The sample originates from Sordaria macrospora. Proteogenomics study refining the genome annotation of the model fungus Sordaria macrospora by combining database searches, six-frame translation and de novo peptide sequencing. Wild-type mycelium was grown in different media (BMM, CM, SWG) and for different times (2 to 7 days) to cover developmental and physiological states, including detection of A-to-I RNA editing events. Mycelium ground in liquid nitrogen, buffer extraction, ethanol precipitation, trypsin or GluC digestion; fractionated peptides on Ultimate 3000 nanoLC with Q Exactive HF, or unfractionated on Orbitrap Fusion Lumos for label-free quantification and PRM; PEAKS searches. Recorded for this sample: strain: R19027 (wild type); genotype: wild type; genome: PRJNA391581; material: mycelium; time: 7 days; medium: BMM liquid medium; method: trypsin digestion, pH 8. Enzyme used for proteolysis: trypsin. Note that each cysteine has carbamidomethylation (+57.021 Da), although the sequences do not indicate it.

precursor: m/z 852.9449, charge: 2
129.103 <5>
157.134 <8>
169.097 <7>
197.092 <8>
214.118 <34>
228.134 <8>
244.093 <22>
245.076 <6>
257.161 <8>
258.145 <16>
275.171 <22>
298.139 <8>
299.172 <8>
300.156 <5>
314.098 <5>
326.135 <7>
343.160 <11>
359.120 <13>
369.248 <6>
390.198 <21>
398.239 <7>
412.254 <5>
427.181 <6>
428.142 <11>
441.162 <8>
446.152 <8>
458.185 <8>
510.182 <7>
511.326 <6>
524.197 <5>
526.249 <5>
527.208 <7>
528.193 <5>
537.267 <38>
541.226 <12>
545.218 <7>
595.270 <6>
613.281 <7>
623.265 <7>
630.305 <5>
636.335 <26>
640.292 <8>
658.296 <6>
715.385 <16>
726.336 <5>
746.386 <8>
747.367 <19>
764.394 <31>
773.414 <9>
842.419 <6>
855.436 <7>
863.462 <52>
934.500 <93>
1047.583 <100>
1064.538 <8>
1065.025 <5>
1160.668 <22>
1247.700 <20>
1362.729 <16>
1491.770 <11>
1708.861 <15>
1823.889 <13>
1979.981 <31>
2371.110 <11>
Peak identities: 1047.583 (y9), 934.500 (y8), 863.462 (y7), 537.267 (y4), 214.118 (b2), 764.394 (y6), 636.335 (y5), 275.171 (y2), 244.093 (int NE), 1160.668 (y10), 390.198 (y3), 1247.700 (y11), 747.367 (y6-NH3), 258.145 (y2-NH3), 1362.729 (y12), 359.120 (int NED), 343.160 (b3), 1491.770 (y13), 228.134 (int VQ), 640.292 (b6-H2O), 257.161 (y2-H2O), 746.386 (y13²⁺), 197.092 (b2-NH3), 458.185 (b4), 446.152 (int NEDS), 299.172 (int AVQ), 441.162 (b4-NH3), 398.239 (int AVQV), 527.208 (b5-H2O), 545.218 (b5), 326.135 (b3-NH3), 842.419 (b8), 245.076 (int ED), 528.193 (b5-NH3), 129.103 (y1-H2O), 412.254 (int LAVQ)
Candidates:
* VNEDSILAVQVFDQK, 99%
Elemental formula: C75H121N19O26 | Precursor mass error: +1.3 ppm | Intensity explained: 74% | Source protein: E3 ubiquitin-protein ligase (SMACR_06117, A0A8S8ZZX6) | Location: 69-83 | Taxon: Sordaria macrospora | Neutral mass: 1703.875 Da